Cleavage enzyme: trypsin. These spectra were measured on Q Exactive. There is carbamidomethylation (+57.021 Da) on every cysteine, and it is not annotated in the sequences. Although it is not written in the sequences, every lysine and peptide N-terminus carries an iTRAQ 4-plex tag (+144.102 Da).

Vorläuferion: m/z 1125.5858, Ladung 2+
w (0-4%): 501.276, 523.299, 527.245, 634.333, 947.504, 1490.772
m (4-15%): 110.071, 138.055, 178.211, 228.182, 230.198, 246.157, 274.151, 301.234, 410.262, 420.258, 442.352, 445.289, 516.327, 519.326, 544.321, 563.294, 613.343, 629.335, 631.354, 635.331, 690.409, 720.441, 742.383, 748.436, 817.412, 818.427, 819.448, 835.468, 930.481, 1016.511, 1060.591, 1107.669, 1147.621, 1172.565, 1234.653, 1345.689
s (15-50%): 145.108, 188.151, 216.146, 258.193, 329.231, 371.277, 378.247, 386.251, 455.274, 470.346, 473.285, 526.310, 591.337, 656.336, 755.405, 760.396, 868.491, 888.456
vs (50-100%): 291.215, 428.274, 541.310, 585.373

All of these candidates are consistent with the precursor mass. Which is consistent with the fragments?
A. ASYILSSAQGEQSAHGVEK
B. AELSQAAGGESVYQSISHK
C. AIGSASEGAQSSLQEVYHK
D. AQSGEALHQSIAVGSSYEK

C; AIGSASEGAQSSLQEVYHK. Matches (b and y ions) = 4 for A, 3 for B, 20 for C and 3 for D.

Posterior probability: 99%
Peak annotations: 110.071 = immonium H | 145.108 = intact tag | 188.151 = a1 | 216.146 = b1 | 291.215 = y1 | 301.234 = a2 | 329.231 = b2 | 386.251 = b3 | 410.262 = y2-H2O | 428.274 = y2 | 445.289 = a4 | 455.274 = b4-H2O | 473.285 = b4 | 516.327 = a5 | 526.310 = b5-H2O | 544.321 = b5 | 591.337 = y3 | 613.343 = b6-H2O | 631.354 = b6 | 690.409 = y4 | 742.383 = b7-H2O | 760.396 = b7 | 817.412 = b8 | 819.448 = y5 | 888.456 = b9 | 930.481 = y6-NH3 | 947.504 = y6 | 1016.511 = b10 | 1060.591 = y7 | 1147.621 = y8 | 1172.565 = b12-H2O | 1234.653 = y9 | 1345.689 = y10-NH3 | 1490.772 = y12